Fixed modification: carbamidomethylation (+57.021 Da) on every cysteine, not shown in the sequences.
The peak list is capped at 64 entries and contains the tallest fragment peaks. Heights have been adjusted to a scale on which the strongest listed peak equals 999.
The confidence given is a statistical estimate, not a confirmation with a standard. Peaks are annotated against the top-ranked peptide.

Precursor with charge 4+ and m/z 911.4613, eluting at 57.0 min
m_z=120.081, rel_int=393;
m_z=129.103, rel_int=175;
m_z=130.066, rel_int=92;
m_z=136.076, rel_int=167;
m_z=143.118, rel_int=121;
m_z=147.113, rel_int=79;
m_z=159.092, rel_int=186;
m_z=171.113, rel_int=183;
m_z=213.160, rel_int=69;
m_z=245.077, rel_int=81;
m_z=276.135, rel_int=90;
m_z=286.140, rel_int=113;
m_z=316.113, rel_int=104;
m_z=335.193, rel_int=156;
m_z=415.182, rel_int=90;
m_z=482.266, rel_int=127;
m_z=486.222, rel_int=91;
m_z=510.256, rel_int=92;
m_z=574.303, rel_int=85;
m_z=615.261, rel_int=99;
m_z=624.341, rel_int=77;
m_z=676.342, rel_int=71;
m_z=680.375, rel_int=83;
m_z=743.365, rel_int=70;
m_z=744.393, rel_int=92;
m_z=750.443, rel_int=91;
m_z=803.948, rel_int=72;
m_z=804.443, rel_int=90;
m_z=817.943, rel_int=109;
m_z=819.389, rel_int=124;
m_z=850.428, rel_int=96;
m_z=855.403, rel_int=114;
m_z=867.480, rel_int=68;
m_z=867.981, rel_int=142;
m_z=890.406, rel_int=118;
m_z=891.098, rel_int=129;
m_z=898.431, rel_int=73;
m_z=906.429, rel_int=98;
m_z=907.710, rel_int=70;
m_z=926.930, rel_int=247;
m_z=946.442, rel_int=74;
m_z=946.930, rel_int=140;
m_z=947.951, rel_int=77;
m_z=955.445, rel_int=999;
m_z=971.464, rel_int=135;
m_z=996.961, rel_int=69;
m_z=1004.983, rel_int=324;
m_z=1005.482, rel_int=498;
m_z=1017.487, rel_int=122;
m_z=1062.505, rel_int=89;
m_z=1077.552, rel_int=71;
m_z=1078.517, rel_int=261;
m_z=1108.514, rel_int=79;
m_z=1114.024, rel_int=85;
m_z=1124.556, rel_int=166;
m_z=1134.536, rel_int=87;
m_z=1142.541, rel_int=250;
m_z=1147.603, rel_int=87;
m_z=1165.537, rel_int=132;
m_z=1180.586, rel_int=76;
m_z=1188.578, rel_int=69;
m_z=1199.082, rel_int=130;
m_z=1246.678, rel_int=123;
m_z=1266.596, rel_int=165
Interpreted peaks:
120.081	immonium F
129.103	y(1)-H2O
136.076	immonium Y
143.118	a(2)
147.113	y(1)
159.092	y(3)-H2O++
171.113	b(2)
213.160	internal LV
245.077	internal DE
276.135	internal GAF
286.140	b(3)
316.113	internal ADE
335.193	y(3)
415.182	b(4)
482.266	y(4)
486.222	b(5)
574.303	b(10)++
615.261	b(6)
680.375	b(12)++
743.365	b(7)
817.943	b(15)++
819.389	y(15)++
867.480	b(16)++
867.981	b(16)++ M+1
898.431	y(17)++
906.429	b(8)
926.930	y(18)++
946.442	y(19)-H2O++
946.930	y(19)-NH3++
955.445	y(19)++
971.464	y(8)
1004.983	y(20)++
1005.482	y(20)++ M+1
1017.487	b(9)-NH3
1078.517	y(21)++
1108.514	y(9)
1114.024	y(22)++
1142.541	y(23)++
1147.603	b(10)
1165.537	y(10)
1199.082	y(24)++
1246.678	b(11)
1266.596	y(11)
Plausible peptides:
  VADEAEKYKLVLGAFVGGSAGNSLTGHNNNFFSTK (99%)
Precursor error: +1.3 ppm | Intensity explained: 79% | Bonds covered: 24 of 34 | From protein: Ficolin-1 (FCN1, O00602) | Residues: 225-259 | Order not fixed by the main ion series: V1-A2, K9-L10, S19-A20, G21-L24, N28-F31, S33-T34

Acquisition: In terms of species, the sample is from Homo sapiens. Enzyme: trypsin. Spectra were acquired by HCD fragmentation.